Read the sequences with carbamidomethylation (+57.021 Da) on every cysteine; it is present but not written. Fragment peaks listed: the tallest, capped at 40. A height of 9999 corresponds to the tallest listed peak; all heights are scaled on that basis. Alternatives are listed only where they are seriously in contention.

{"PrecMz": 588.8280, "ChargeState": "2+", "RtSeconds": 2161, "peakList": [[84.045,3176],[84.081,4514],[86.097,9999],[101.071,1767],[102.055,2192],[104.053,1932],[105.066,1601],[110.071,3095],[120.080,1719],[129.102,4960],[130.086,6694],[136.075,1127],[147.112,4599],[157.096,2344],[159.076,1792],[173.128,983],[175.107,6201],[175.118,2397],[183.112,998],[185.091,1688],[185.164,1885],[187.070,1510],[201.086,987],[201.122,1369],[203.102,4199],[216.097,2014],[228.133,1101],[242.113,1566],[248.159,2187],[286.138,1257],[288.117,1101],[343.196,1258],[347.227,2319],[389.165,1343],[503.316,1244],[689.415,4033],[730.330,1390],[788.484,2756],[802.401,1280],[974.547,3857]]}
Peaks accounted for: 147.112 (y1 +K); 248.159 (y2 +T); 347.227 (y3 +V); 503.316 (y5 +GV); 689.415 (y7 +VS); 788.484 (y8 +V); 974.547 (y10 +GE); 203.102 (b2 +TT); 389.165 (b4 +GE); 129.102 (y1-H2O); 130.086 (y1-NH3); 185.091 (b2-H2O); 242.113 (b3-H2O); 175.107 (a2); 157.096 (internal GV); 159.076 (internal TG); 173.128 (internal VT-CO); 183.112 (internal VT-H2O); 187.070 (internal GE); 201.122 (internal VT); 286.138 (internal GEV); 288.117 (internal TGE); 343.196 (internal VVSG); 84.045 (imm. E-H2O); 84.081 (imm. K-NH3); 102.055 (imm. E)
Match: TTGEVVSGVVTK
Match confidence: 99%
Formula: C50H89N13O19; Calculated mass: 1175.6398 Da; Error: +1.4 ppm; Intensity explained: 68%; Neutral mass: 1175.641 Da

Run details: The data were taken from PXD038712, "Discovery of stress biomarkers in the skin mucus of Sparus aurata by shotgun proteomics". The sample analysed here came from Sparus aurata. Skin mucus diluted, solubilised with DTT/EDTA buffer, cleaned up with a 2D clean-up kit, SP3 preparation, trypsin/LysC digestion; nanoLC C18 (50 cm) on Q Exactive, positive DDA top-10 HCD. Sample conditions: material: skin mucus; treatment: hypoxia. Protease: trypsin. Instrument for these spectra: Q Exactive.